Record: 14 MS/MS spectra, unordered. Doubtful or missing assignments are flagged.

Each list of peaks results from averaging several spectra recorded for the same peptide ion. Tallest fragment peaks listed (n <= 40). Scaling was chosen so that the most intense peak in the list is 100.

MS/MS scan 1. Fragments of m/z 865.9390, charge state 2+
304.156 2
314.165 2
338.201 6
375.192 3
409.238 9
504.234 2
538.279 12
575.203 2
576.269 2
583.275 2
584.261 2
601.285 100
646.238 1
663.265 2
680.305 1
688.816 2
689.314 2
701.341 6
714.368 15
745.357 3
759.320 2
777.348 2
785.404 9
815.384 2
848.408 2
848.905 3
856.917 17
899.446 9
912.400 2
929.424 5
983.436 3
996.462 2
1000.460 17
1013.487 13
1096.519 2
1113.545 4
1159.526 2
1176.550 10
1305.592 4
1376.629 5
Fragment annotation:
m/z 304.16: y2 +ER
m/z 375.19: y3 +A
m/z 504.23: y4 +E
m/z 601.29: y5 +P
m/z 714.37: y6 +I
m/z 785.40: y7 +A
m/z 899.45: y8 +N
m/z 1013.49: y9 +N
m/z 1176.55: y10 +Y
m/z 1305.59: y11 +E
m/z 1376.63: y12 +A
m/z 688.82: y12 2+
m/z 745.36: y13 2+ +I
m/z 583.28: y5-H2O
m/z 584.26: y5-NH3
m/z 996.46: y9-NH3
m/z 1159.53: y10-NH3
m/z 680.31: y12-NH3 2+
m/z 338.20: b3-NH3
m/z 409.24: b4-NH3
m/z 538.28: b5-NH3
m/z 701.34: b6-NH3
m/z 815.38: b7-NH3
m/z 929.42: b8-NH3
m/z 1000.46: b9-NH3
m/z 1113.55: b10-NH3
m/z 856.92: prec-H2O 2+
m/z 314.17: IAE internal
m/z 689.31: y12 2+ isotope
Peptide matches:
- QIIAEYNNAIPEAER: 99%
Modifications: none
Chemical formula: C75H119N21O26
Protein match: Sucrose synthase 2 (SUS1, P49036)

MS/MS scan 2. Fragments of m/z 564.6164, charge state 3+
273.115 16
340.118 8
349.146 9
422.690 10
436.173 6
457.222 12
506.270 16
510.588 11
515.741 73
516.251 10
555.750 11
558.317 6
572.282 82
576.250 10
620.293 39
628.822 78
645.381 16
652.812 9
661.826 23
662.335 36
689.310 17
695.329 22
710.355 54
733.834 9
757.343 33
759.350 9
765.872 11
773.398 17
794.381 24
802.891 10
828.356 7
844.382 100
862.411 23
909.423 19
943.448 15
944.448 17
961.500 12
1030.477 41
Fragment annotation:
m/z 620.29: y5
m/z 757.34: y6 +H
m/z 844.38: y7 +S
m/z 422.69: y7 2+
m/z 943.45: y8 +V
m/z 1030.48: y9 +S
m/z 515.74: y9 2+
m/z 572.28: y10 2+ +L
m/z 628.82: y11 2+ +L
m/z 710.36: y12 2+ +Y
m/z 802.89: y14 2+ +GQ
m/z 273.12: b3 +SGQ
m/z 436.17: b4 +Y
m/z 662.34: b6 +LL
m/z 759.35: b14 2+
m/z 765.87: y13-NH3 2+
m/z 794.38: y14-NH3 2+
m/z 340.12: SHD internal
m/z 349.15: GQY internal
m/z 516.25: y9 2+ isotope
m/z 944.45: y8 isotope
Peptide matches:
- SGQYLLSVSHDQTTR: 99%
Modifications: none
Chemical formula: C71H114N22O26

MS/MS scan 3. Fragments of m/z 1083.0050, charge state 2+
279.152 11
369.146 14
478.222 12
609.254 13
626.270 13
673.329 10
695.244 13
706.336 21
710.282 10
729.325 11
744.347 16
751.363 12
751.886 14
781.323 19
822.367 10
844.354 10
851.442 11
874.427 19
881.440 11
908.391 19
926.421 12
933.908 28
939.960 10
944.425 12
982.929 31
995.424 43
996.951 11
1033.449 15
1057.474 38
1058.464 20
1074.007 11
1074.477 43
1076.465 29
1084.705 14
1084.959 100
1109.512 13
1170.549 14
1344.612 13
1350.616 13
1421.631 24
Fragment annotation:
m/z 478.22: y4
m/z 706.34: y6 +DI
m/z 908.39: y8 +SD
m/z 995.42: y9 +S
m/z 1350.62: y12 +QNL
m/z 1421.63: y13 +A
m/z 982.93: y18 2+
m/z 744.35: b7
m/z 1057.47: b10 +AQN
m/z 1170.55: b11 +L
m/z 1344.61: b13 +SS
m/z 626.27: b6-NH3
m/z 926.42: b9-NH3
m/z 1074.01: prec-H2O 2+
m/z 1074.48: prec-NH3 2+
m/z 1058.46: b10 isotope
Peptide matches:
- SLVDNNTAQNLSSDDIEAMK: 90%
Modifications: none
Chemical formula: C87H145N25O37S

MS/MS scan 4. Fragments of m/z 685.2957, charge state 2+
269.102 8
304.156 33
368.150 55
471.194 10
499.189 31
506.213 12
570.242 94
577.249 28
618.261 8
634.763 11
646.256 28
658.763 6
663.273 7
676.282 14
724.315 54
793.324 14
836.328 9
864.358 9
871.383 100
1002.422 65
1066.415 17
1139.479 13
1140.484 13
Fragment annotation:
m/z 304.16: y2 +ER
m/z 506.21: y4 +SD
m/z 577.25: y5 +A
m/z 724.32: y6 +F
m/z 871.38: y7 +F
m/z 1002.42: y8 +M
m/z 1139.48: y9 +H
m/z 570.24: y9 2+
m/z 634.76: y10 2+ +E
m/z 368.15: b3 +TEH
m/z 499.19: b4 +M
m/z 646.26: b5 +F
m/z 793.32: b6 +F
m/z 864.36: b7 +A
m/z 1066.42: b9 +SD
m/z 471.19: a4
m/z 618.26: a5
m/z 676.28: prec-H2O 2+
m/z 269.10: HM internal
m/z 1140.48: y9 isotope
Peptide matches:
- TEHMFFASDER: 99%
Modifications: none
Chemical formula: C59H84N16O20S

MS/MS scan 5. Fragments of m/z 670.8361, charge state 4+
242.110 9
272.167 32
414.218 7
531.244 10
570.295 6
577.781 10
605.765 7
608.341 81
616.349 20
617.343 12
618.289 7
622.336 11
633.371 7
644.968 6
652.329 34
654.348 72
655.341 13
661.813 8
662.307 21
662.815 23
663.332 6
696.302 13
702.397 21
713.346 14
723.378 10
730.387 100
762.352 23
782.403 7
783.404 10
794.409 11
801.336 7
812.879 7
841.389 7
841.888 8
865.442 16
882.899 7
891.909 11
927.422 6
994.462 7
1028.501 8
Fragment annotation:
m/z 272.17: y2 +PR
m/z 652.33: y6
m/z 723.38: y7 +A
m/z 794.41: y8 +A
m/z 865.44: y9 +A
m/z 1028.50: y10 +Y
m/z 762.35: y15 2+
m/z 812.88: y16 2+ +T
m/z 841.39: y17 2+ +G
m/z 891.91: y18 2+ +T
m/z 927.42: y19 2+ +A
m/z 616.35: b6
m/z 730.39: b7 +N
m/z 414.22: b8 2+ +P
m/z 618.29: y12-NH3 2+
m/z 882.90: y18-H2O 2+
m/z 570.30: b12-H2O 2+
m/z 662.82: b14-NH3 2+
m/z 702.40: a7
m/z 617.34: b6 isotope
m/z 841.89: y17 2+ isotope
Peptide matches:
- RPPPPANPATGTPSSSHYAAAPAPDPR: 99%
Modifications: none
Chemical formula: C117H178N36O37

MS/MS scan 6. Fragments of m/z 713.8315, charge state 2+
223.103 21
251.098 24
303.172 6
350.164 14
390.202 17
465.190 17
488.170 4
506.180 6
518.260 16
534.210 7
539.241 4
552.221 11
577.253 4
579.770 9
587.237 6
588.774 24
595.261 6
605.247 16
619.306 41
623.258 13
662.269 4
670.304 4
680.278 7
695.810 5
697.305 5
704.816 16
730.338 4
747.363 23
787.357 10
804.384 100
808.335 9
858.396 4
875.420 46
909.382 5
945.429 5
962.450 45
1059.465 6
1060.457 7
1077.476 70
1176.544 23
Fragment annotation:
m/z 303.17: y3 +AGR
m/z 390.20: y4 +S
m/z 518.26: y5 +Q
m/z 619.31: y6 +T
m/z 747.36: y7 +Q
m/z 804.38: y8 +G
m/z 875.42: y9 +A
m/z 962.45: y10 +S
m/z 1077.48: y11 +D
m/z 539.24: y11 2+
m/z 1176.54: y12 +V
m/z 588.77: y12 2+
m/z 670.30: y13 2+ +Y
m/z 251.10: b2 +SY
m/z 350.16: b3 +V
m/z 465.19: b4 +D
m/z 552.22: b5 +S
m/z 623.26: b6 +A
m/z 680.28: b7 +G
m/z 808.34: b8 +Q
m/z 909.38: b9 +T
m/z 730.34: y7-NH3
m/z 787.36: y8-NH3
m/z 858.40: y9-NH3
m/z 945.43: y10-NH3
m/z 1059.47: y11-H2O
m/z 1060.46: y11-NH3
m/z 579.77: y12-H2O 2+
m/z 534.21: b5-H2O
m/z 605.25: b6-H2O
m/z 662.27: b7-H2O
m/z 223.10: a2
m/z 595.26: a6
m/z 704.82: prec-H2O 2+
Peptide matches:
- SYVDSAGQTQSAGR: 99%
Modifications: none
Chemical formula: C57H91N19O24

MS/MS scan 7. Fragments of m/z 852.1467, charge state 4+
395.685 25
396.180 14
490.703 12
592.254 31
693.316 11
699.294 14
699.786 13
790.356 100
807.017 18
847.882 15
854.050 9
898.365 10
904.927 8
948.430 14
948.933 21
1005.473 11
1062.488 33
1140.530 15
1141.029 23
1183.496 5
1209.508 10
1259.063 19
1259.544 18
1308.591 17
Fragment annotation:
m/z 592.25: y5
m/z 693.32: y6 +T
m/z 790.36: y7 +P
m/z 395.69: y7 2+
m/z 904.93: y17 2+
m/z 948.43: y18 2+ +S
m/z 1062.49: y20 2+ +DL
m/z 1140.53: y22 2+ +GV
m/z 1183.50: b12
m/z 699.29: b14 2+ +VD
m/z 1209.51: b24 2+
m/z 1259.06: b25 2+ +V
m/z 1308.59: b26 2+ +V
m/z 490.70: b10-H2O 2+
m/z 847.88: prec-NH3 4+
m/z 396.18: y7 2+ isotope
m/z 699.79: b14 2+ isotope
m/z 948.93: y18 2+ isotope
m/z 1141.03: y22 2+ isotope
m/z 1259.54: b25 2+ isotope
Peptide matches:
- THGQGSNSQTQGVDLSVNNHDSPGVVPTSNSER: 90%
Modifications: none
Chemical formula: C136H217N47O56

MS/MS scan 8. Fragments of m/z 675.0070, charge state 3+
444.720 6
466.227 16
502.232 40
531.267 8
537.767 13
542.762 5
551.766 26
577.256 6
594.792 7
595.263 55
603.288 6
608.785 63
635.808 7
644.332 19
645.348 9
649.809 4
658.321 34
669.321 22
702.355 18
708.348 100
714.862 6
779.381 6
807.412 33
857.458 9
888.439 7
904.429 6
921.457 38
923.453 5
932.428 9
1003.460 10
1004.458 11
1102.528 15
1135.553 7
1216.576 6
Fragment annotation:
m/z 595.26: y5
m/z 708.35: y6 +I
m/z 807.41: y7 +V
m/z 921.46: y8 +N
m/z 1135.55: y10 +DV
m/z 466.23: b4
m/z 603.29: b5 +H
m/z 702.36: b6 +V
m/z 888.44: b7 +W
m/z 444.72: b7 2+
m/z 1003.46: b8 +D
m/z 502.23: b8 2+
m/z 1102.53: b9 +V
m/z 551.77: b9 2+
m/z 1216.58: b10 +N
m/z 608.79: b10 2+
m/z 658.32: b11 2+ +V
m/z 714.86: b12 2+ +I
m/z 779.38: b13 2+ +E
m/z 531.27: y5-CH4SO
m/z 577.26: y5-H2O
m/z 857.46: y8-CH4SO
m/z 542.76: b9-H2O 2+
m/z 649.81: b11-NH3 2+
m/z 669.32: prec-NH3 3+
m/z 1004.46: b8 isotope
Peptide matches:
- TNLHHVWDVNVIETAM(+15.99)K: 99%
Modifications: oxidation on M16
Chemical formula: C89H139N25O27S

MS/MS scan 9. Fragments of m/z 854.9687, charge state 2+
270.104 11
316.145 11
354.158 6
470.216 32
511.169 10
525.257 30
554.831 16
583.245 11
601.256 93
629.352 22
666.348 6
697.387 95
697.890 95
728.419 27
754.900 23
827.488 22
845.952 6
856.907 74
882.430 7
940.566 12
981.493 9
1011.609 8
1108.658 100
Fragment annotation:
m/z 629.35: y7
m/z 728.42: y8 +V
m/z 827.49: y9 +V
m/z 940.57: y10 +L
m/z 1011.61: y11 +A
m/z 1108.66: y12 +P
m/z 554.83: y12 2+
m/z 697.39: y15 2+ +PGM
m/z 754.90: y16 2+ +D
m/z 316.15: b3 +SLD
m/z 470.22: b5 +PG
m/z 601.26: b6 +M
m/z 882.43: b9 +PAL
m/z 981.49: b10 +V
m/z 583.25: b6-H2O
m/z 845.95: prec-H2O 2+
m/z 270.10: DPG internal
m/z 697.89: y15 2+ isotope
Peptide matches:
- SLDPGMPALVVGTGLGPK: 99%
Modifications: none
Chemical formula: C76H129N19O23S

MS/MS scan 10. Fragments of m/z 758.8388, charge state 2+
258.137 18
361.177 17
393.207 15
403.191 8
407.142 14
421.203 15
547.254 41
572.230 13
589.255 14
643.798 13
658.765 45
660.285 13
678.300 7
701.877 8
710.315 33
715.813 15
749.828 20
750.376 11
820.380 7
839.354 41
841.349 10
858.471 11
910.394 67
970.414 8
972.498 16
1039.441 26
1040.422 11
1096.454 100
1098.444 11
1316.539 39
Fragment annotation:
m/z 361.18: y3 +DAR
m/z 547.25: y4 +W
m/z 710.32: y5 +Y
m/z 839.35: y6 +E
m/z 910.39: y7 +A
m/z 1039.44: y8 +E
m/z 1096.45: y9 +G
m/z 1316.54: y11 +GY
m/z 658.77: y11 2+
m/z 258.14: b3 +SLG
m/z 421.20: b4 +Y
m/z 678.30: b7 +GEA
m/z 970.41: b9 +EY
m/z 403.19: b4-H2O
m/z 589.26: b6-H2O
m/z 660.29: b7-H2O
m/z 393.21: a4
m/z 749.83: prec-H2O 2+
Peptide matches:
- SLGYGEAEYWDAR: 99%
Modifications: none
Chemical formula: C68H93N17O23

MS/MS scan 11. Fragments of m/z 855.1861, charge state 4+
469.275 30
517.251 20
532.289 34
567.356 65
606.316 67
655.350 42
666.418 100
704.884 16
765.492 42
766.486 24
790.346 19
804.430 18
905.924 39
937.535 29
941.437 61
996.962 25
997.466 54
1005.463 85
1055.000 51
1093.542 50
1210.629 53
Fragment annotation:
m/z 905.92: y15 2+
m/z 941.44: y16 2+ +A
m/z 1005.46: y17 2+ +Q
m/z 1055.00: y18 2+ +V
m/z 567.36: b5
m/z 666.42: b6 +V
m/z 765.49: b7 +V
m/z 937.54: b9 +DG
m/z 469.28: b9 2+
m/z 1210.63: b12 +SGE
m/z 655.35: b13 2+ +V
m/z 704.88: b14 2+ +V
m/z 804.43: b16 2+ +QA
m/z 996.96: y17-NH3 2+
m/z 532.29: b11-H2O 2+
m/z 766.49: b7 isotope
m/z 997.47: y17-NH3 2+ isotope
Peptide matches:
- RPITVVVDGSGEVVQAEAYFAHPSYAEALWR: 90%
Modifications: none
Chemical formula: C156H233N41O46

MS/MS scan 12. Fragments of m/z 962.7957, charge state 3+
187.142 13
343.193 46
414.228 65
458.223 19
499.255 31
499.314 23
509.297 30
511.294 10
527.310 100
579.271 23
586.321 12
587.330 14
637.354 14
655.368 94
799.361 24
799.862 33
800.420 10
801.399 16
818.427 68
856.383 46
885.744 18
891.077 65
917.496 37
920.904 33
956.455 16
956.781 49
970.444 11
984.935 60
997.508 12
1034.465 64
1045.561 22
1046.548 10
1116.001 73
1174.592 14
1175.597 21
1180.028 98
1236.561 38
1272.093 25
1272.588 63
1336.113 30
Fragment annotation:
m/z 458.22: y4
m/z 586.32: y5 +K
m/z 997.51: y9
m/z 499.26: y9 2+
m/z 579.27: y10 2+ +C(+57.02)
m/z 799.36: y14 2+
m/z 856.38: y15 2+ +N
m/z 920.90: y16 2+ +E
m/z 984.94: y17 2+ +Q
m/z 1034.47: y18 2+ +V
m/z 1116.00: y19 2+ +Y
m/z 1272.59: y22 2+ +ALQ(+0.98)
m/z 343.19: b3 +TLQ
m/z 414.23: b4 +A
m/z 527.31: b5 +L
m/z 1046.55: b9
m/z 509.30: b5-H2O
m/z 801.40: b7-H2O
m/z 187.14: a2
m/z 499.31: a5
m/z 956.78: prec-H2O 3+
m/z 799.86: y14 2+ isotope
Peptide matches:
- TLQALQ(+0.98)YVQENPDEVC(+57.02)PAGWKPGER: 50%
- TLQALQYVQ(+0.98)ENPDEVC(+57.02)PAGWKPGER: 40%
- TLQALQYVQEN(+0.98)PDEVC(+57.02)PAGWKPGER: 10%
Positional isomers that this scan does not fully resolve.

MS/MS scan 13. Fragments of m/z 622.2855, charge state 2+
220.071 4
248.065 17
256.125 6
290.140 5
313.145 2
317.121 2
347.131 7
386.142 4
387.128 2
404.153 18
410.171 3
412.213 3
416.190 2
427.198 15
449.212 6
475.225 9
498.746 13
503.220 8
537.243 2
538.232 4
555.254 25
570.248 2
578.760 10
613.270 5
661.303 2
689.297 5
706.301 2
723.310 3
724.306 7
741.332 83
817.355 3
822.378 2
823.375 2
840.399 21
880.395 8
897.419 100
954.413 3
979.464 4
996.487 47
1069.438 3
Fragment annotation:
m/z 290.14: y2 +DR
m/z 427.20: y3 +H
m/z 555.25: y4 +Q
m/z 741.33: y5 +W
m/z 840.40: y6 +V
m/z 897.42: y7 +G
m/z 449.21: y7 2+
m/z 996.49: y8 +V
m/z 498.75: y8 2+
m/z 578.76: y9 2+ +C(+57.02)
m/z 248.07: b2 +SC(+57.02)
m/z 347.13: b3 +V
m/z 404.15: b4 +G
m/z 503.22: b5 +V
m/z 689.30: b6 +W
m/z 817.36: b7 +Q
m/z 954.41: b8 +H
m/z 1069.44: b9 +D
m/z 410.17: y3-NH3
m/z 537.24: y4-H2O
m/z 538.23: y4-NH3
m/z 724.31: y5-NH3
m/z 823.38: y6-NH3
m/z 880.40: y7-NH3
m/z 979.46: y8-NH3
m/z 570.25: y9-NH3 2+
m/z 386.14: b4-H2O
m/z 220.07: a2
m/z 475.23: a5
m/z 661.30: a6
m/z 613.27: prec-H2O 2+
m/z 317.12: C(+57.02)VG internal
m/z 416.19: C(+57.02)VGV internal
Peptide matches:
- SC(+57.02)VGVWQHDR: 99%
Modifications: carbamidomethylation on C2
Chemical formula: C52H78N18O16S
Protein match: Heat shock 70 kDa protein (HSP70, P11143)

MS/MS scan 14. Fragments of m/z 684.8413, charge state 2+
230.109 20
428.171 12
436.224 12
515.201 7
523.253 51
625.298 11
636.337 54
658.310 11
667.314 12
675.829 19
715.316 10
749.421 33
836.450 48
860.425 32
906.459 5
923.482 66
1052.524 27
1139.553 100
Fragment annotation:
m/z 436.22: y3 +NFR
m/z 523.25: y4 +S
m/z 636.34: y5 +L
m/z 749.42: y6 +L
m/z 836.45: y7 +S
m/z 923.48: y8 +S
m/z 1052.52: y9 +E
m/z 1139.55: y10 +S
m/z 230.11: b2 +TQ
m/z 906.46: y8-NH3
m/z 625.30: y11-H2O 2+
m/z 428.17: b4-H2O
m/z 515.20: b5-H2O
m/z 715.32: b7-H2O
m/z 675.83: prec-H2O 2+
Peptide matches:
- TQSESSLLSNFR: 99%
Modifications: none
Chemical formula: C57H93N17O22

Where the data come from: The sample was sourced from Zea mays. MS/MS fragmentation: CID.